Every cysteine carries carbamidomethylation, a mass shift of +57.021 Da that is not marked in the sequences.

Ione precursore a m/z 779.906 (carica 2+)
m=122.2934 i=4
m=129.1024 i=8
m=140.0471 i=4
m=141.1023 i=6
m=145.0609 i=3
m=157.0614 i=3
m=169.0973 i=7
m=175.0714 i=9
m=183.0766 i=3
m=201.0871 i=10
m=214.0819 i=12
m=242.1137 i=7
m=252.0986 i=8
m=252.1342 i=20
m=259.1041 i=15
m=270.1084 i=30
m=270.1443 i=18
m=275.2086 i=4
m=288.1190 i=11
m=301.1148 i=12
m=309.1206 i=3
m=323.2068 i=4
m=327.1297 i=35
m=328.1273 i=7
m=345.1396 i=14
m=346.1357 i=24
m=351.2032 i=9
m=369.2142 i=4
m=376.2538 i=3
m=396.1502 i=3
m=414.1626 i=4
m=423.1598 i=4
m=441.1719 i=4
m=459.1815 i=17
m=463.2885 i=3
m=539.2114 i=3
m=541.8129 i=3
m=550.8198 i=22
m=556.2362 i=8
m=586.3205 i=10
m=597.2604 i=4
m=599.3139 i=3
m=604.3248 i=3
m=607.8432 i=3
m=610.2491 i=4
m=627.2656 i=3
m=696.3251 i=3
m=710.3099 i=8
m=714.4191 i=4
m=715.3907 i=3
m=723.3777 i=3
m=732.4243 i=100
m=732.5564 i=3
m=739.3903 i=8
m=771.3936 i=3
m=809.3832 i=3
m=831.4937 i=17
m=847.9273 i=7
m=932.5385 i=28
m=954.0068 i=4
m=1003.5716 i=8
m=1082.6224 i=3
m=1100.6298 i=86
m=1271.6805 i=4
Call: [Acetyl]-ASSGNPATVPTASTKK (confidence 0.99)
Modified residues: acetylation on the N-terminus
Elemental formula: C65H111N19O25
Theoretical neutral mass: 1557.7999 Da
Protein match: Programmed cell death protein 4 (NEMVEDRAFT_v1g233387, A7SMV1)
Position in protein: 2-17
Taxon: Nematostella vectensis
Order not shown by the fragments: P10-A12
Fragment ions:
* 129.1024 = y1-H2O+
* 141.1023 = internal-PA-CO
* 145.0609 = internal-SG
* 157.0614 = internal-SS-H2O
* 169.0973 = internal-PA
* 175.0714 = internal-SS
* 183.0766 = b2-H2O+
* 201.0871 = b2+
* 252.1342 = internal-PAT-H2O
* 259.1041 = internal-SGN
* 270.1084 = b3-H2O+
* 270.1443 = internal-PAT
* 275.2086 = y2+
* 288.1190 = b3+
* 327.1297 = b4-H2O+
* 345.1396 = b4+
* 346.1357 = internal-SSGN
* 369.2142 = internal-PATV
* 376.2538 = y3+
* 441.1719 = b5-H2O+
* 459.1815 = b5+
* 463.2885 = y4+
* 539.2114 = b6-NH3+
* 541.8129 = y11-H2O++
* 550.8198 = y11++
* 556.2362 = b6+
* 586.3205 = internal-PTASTK
* 607.8432 = y12++
* 610.2491 = b7-NH3+
* 627.2656 = b7+
* 710.3099 = b8-H2O+
* 714.4191 = y7-H2O+
* 715.3907 = y7-NH3+
* 723.3777 = y15++
* 732.4243 = y7+
* 771.3936 = prec-NH3++
* 809.3832 = b9-H2O+
* 831.4937 = y8+
* 932.5385 = y9+
* 1003.5716 = y10+
* 1082.6224 = y11-H2O+
* 1100.6298 = y11+
* 1271.6805 = y13+

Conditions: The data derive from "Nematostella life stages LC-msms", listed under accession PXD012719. The specimen is from Nematostella vectensis. Protease used: trypsin. Fragment spectra were generated by HCD and measured on Q Exactive.